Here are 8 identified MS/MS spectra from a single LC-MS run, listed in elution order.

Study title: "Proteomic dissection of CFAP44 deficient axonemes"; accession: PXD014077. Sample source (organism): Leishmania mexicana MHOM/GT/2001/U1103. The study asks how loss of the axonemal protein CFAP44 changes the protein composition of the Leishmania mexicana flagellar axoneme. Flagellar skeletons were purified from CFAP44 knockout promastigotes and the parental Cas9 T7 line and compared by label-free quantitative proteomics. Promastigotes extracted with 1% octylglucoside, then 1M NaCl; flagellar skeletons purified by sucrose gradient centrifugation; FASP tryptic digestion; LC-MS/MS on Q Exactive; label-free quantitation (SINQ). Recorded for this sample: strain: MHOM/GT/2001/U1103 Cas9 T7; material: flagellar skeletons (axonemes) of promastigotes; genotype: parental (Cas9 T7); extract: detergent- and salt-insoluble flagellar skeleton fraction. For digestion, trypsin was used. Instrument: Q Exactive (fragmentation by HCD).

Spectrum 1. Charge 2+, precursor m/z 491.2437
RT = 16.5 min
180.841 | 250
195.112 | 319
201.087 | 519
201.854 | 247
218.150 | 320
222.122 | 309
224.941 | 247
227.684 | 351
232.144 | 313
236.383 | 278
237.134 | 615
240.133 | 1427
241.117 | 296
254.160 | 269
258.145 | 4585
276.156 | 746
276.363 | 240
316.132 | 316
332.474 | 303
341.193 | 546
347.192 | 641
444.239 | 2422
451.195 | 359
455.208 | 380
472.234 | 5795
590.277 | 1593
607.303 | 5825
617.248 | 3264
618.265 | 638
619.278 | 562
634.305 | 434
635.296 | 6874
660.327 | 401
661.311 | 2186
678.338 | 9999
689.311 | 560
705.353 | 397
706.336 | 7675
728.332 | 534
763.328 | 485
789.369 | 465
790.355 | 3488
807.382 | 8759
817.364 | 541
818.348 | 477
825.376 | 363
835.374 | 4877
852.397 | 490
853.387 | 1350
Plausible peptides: {"RPSMYAEK": "99%"}
Theoretical neutral mass: 980.4750 Da
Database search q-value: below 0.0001
Precursor neutral mass: 980.473 Da
Fragment ions:
ion	m/z
y2	276.156
y3	347.192
y6	728.332
y7	825.376
b2	254.160
b3	341.193
b4	472.234
b5	635.296
b6	706.336
b7	835.374
y2-18	258.145
b2-17	237.134
b4-17	455.208
b5-17	618.265
b6-17	689.311
b7-18	817.364
b7-17	818.348
a4	444.239
a5	607.303
a6	678.338
a7	807.382
AE internal	201.087
PSM internal	316.132

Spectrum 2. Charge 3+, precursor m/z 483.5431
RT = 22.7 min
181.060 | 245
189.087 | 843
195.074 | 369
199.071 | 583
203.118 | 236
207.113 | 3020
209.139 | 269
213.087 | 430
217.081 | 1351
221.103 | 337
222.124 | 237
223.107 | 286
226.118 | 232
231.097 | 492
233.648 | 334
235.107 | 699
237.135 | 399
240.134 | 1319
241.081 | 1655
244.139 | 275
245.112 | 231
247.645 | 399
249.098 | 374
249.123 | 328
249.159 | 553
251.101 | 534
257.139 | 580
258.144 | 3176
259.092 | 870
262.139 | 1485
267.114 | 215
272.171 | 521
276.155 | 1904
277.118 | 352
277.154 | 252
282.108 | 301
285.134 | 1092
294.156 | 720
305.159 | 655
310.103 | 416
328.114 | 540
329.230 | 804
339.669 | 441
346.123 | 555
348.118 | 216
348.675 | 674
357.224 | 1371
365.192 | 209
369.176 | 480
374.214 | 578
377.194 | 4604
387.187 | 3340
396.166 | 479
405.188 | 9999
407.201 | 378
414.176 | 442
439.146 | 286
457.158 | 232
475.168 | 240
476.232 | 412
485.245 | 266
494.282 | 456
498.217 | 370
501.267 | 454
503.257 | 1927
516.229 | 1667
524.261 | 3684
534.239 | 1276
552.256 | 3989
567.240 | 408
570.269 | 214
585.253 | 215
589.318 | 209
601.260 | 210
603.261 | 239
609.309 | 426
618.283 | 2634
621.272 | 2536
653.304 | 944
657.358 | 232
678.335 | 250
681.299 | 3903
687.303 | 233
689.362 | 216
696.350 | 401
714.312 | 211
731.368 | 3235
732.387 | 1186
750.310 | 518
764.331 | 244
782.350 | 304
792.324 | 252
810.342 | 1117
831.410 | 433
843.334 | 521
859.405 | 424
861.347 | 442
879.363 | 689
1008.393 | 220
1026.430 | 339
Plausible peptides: {"EGVHFEESEEEK": "99%"}
Theoretical neutral mass: 1447.6103 Da
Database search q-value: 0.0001
Precursor neutral mass: 1447.607 Da
Fragment ions:
ion	m/z
y2	276.155
y4	534.239
y5	621.272
y6	750.310
y7	879.363
y8	1026.430
b5	570.269
y3-18	387.187
y4-18	516.229
y5-18	603.261
y7-18	861.347
b4-18	405.188
b5-18	552.256
b6-18	681.299
b7-18	810.342
a3	258.144
GVH internal	294.156
EES-18 internal	328.114
EES internal	346.123
HFE-18 internal	396.166
HFE internal	414.176
EESE internal	475.168
Apparently also in the isolation window: AYLDEQAR (2+), giving b2 235.107, y3 374.214, y4 503.257, y5 618.283, y6 731.368

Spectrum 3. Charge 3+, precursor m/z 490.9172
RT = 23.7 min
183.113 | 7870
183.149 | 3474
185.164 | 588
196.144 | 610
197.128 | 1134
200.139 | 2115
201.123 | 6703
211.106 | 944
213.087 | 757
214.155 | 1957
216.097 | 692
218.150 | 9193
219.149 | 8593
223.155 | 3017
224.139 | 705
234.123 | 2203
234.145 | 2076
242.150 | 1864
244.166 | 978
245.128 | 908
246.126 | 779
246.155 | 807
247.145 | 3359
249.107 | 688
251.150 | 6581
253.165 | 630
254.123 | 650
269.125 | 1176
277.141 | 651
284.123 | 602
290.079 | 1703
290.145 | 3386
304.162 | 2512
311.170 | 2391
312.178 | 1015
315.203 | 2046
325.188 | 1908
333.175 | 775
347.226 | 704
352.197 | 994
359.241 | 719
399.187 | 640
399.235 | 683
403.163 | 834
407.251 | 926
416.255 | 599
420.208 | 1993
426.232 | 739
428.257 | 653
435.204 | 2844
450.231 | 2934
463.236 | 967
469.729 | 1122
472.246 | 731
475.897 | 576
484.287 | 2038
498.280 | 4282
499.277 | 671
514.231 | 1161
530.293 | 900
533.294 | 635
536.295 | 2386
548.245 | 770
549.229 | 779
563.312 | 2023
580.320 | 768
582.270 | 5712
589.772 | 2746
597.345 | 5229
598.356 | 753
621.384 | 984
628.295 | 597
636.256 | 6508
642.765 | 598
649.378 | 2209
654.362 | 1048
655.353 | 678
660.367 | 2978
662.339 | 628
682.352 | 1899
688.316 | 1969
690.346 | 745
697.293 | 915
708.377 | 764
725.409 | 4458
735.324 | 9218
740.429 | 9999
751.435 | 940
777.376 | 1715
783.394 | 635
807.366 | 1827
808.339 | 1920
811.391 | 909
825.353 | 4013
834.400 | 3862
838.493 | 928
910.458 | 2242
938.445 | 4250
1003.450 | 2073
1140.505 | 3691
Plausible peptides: {"LHRLEC(cam)ELSDAK": "99%"}
Theoretical neutral mass: 1469.7297 Da
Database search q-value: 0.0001
Precursor neutral mass: 1469.730 Da
Fragment ions:
ion	m/z
y2	218.150
y3	333.175
y4	420.208
y5	533.294
y6	662.339
b2	251.150
b3	407.251
b5	649.378
b7	938.445
b7(2+)	469.729
y2-18	200.139
y2-17	201.123
a2	223.155
a5	621.384
a7	910.458
Apparently also in the isolation window: EVM(ox)NRQDFMER (3+), giving y2 304.162, y3 435.204, y4 582.270, y5 697.293, y6 825.353

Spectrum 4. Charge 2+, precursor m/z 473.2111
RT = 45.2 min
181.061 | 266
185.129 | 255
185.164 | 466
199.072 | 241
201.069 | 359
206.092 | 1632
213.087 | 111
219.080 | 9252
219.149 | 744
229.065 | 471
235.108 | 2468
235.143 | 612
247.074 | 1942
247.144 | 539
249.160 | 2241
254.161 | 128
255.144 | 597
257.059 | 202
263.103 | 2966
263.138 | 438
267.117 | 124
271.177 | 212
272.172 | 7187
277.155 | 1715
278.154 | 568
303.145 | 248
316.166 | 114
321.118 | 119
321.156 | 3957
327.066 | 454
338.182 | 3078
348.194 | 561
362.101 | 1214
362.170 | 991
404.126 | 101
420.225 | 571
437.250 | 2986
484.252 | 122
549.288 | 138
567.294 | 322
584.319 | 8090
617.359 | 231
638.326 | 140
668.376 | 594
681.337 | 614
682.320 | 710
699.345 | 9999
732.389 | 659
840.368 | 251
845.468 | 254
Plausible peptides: {"DMDFVYR": "99%"}
Theoretical neutral mass: 944.4062 Da
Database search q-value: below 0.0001
Precursor neutral mass: 944.408 Da
Fragment ions:
ion	m/z
y2	338.182
y3	437.250
y4	584.319
y5	699.345
b2	247.074
b3	362.101
y2-17	321.156
y3-17	420.225
y4-17	567.294
y5-18	681.337
y5-17	682.320
b2-18	229.065
a2	219.080
FV-28 internal	219.149
DF-28 internal	235.108
VY-28 internal	235.143
FV internal	247.144
DF internal	263.103
VY internal	263.138
DFV internal	362.170

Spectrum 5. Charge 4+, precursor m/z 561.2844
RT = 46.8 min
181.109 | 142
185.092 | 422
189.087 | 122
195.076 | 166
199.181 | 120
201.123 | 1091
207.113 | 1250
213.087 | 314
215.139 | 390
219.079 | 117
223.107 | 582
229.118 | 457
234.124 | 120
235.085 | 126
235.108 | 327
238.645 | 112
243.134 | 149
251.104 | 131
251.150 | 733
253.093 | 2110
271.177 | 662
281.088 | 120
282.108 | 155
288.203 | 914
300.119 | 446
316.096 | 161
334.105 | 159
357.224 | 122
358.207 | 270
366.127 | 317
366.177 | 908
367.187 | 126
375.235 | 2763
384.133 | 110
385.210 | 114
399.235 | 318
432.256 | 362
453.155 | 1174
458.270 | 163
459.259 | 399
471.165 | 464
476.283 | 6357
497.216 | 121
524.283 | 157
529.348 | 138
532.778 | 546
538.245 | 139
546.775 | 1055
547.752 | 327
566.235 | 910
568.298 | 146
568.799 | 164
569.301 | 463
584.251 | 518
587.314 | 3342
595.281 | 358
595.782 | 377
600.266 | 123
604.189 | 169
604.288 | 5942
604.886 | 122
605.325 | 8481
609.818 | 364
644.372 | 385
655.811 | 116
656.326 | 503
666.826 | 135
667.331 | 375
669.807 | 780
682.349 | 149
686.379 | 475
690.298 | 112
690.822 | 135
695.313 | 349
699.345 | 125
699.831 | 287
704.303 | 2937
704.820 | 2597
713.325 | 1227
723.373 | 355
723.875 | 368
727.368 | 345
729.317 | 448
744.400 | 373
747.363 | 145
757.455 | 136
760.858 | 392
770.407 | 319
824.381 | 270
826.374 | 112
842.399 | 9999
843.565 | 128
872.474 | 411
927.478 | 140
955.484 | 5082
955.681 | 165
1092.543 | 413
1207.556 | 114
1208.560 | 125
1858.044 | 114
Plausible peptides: {"IEREQADIHDMSLVETSLR": "99%"}
Theoretical neutral mass: 2241.1059 Da
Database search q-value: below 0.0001
Precursor neutral mass: 2241.108 Da
Fragment ions:
ion	m/z
y2	288.203
y3	375.235
y4	476.283
y4(2+)	238.645
y5	605.325
y17(3+)	667.331
b2	243.134
b3	399.235
b6	727.368
b7	842.399
b8	955.484
b9	1092.543
b9(2+)	546.775
b10(2+)	604.288
b11(2+)	669.807
b12(2+)	713.325
y2-17	271.177
y3-18	357.224
y3-17	358.207
y4-18	458.270
y4-17	459.259
y5-18	587.314
y6-18	686.379
b7-18	824.381
b10-18(2+)	595.281
b13-18(2+)	760.858
a2	215.139
TS internal	189.087
SL internal	201.123
MS internal	219.079
DI internal	229.118
IH internal	251.150
HD internal	253.093
DMS-18 internal	316.096
DMS internal	334.105
DIH internal	366.177
HDM internal	384.133
HDMS internal	471.165
IHDM internal	497.216
b10-18(2+) iso1	595.782

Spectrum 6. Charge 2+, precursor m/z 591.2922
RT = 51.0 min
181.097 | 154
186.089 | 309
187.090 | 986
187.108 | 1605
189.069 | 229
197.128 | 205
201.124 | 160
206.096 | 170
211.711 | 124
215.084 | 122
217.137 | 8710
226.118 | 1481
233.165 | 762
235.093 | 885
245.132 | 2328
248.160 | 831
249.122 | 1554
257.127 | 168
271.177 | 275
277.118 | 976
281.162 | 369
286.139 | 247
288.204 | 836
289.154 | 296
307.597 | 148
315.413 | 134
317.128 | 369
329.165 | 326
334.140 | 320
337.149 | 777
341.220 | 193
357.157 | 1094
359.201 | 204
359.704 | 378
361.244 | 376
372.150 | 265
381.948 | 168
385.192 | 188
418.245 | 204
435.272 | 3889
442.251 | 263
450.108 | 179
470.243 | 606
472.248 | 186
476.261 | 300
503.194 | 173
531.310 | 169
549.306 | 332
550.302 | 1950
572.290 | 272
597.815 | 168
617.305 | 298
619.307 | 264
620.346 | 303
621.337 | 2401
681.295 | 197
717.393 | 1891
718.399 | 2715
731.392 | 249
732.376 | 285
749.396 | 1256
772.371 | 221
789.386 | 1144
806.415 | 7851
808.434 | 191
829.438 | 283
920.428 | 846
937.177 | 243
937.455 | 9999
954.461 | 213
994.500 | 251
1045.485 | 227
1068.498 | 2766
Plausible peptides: {"IMMGQADFIR": "99%"}
Theoretical neutral mass: 1180.5733 Da
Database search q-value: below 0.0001
Precursor neutral mass: 1180.570 Da
Fragment ions:
ion	m/z
y2	288.204
y3	435.272
y4	550.302
y5	621.337
y6	749.396
y7	806.415
y8	937.455
y9	1068.498
b2	245.132
y2-17	271.177
y3-17	418.245
y6-18	731.392
y6-17	732.376
y7-17	789.386
y8-17	920.428
a2	217.137
GQ internal	186.089
MG internal	189.069
GQA internal	257.127
MGQ internal	317.128
ADF internal	334.140
GQAD internal	372.150

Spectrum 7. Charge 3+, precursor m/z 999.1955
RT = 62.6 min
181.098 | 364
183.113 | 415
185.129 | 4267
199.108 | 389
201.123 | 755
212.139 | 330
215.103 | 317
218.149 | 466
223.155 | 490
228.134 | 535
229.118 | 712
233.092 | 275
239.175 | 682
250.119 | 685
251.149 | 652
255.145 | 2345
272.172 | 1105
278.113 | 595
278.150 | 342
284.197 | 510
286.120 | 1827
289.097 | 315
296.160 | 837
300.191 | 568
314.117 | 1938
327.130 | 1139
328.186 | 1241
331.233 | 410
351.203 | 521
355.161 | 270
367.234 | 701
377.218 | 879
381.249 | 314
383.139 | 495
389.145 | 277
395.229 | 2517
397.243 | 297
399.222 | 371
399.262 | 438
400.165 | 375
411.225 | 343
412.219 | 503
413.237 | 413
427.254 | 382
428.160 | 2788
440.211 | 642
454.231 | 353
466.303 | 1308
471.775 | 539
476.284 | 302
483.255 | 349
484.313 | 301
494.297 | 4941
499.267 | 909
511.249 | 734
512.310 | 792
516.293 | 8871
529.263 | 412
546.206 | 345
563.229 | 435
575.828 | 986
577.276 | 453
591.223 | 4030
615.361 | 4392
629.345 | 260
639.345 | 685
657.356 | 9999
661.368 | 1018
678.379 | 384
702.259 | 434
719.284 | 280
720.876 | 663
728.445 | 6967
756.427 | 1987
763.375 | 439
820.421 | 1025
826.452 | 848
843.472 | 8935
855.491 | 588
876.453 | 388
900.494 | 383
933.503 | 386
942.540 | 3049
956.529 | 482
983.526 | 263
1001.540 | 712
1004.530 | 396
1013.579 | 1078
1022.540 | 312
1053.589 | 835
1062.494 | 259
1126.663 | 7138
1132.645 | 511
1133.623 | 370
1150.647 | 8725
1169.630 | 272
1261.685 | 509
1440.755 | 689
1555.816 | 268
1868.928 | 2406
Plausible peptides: {"HLPELAPAATPAVADTPPEQLLSVC(cam)QAAK": "90%"}
Theoretical neutral mass: 2994.5485 Da
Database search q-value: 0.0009
Precursor neutral mass: 2994.565 Da
Fragment ions:
ion	m/z
y2	218.149
y5	577.276
y7	763.375
y8	876.453
y13	1440.755
y13(2+)	720.876
b2	251.149
b6	661.368
b9	900.494
b10	1001.540
b12	1169.630
b16	1555.816
y2-17	201.123
b10-18	983.526
a2	223.155

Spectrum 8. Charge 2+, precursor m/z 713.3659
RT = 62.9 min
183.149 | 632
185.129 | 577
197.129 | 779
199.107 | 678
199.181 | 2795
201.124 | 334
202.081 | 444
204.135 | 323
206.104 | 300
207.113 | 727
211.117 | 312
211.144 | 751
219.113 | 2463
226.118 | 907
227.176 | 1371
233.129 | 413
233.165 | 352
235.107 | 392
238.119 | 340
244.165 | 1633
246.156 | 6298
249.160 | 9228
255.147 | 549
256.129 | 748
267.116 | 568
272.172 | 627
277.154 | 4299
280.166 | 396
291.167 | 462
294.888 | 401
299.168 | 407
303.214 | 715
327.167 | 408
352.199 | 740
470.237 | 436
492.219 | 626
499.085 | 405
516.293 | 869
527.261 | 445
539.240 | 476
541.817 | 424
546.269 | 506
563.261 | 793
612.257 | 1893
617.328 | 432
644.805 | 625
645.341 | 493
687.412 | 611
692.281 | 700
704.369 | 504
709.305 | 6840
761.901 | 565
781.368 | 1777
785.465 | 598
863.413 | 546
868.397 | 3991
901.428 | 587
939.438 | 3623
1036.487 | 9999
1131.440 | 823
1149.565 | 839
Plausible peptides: {"YILPASAFAMDAR": "99%"}
Theoretical neutral mass: 1424.7122 Da
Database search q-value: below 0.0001
Precursor neutral mass: 1424.717 Da
Fragment ions:
ion	m/z
y2	246.156
y4	492.219
y5	563.261
y7	781.368
y8	868.397
y9	939.438
y10	1036.487
y11	1149.565
b2	277.154
a2	249.160
LP-28 internal	183.149
IL-28 internal	199.181
LP internal	211.144
AF internal	219.113
IL internal	227.176
PAS-18 internal	238.119
PAS internal	256.129
PASA internal	327.167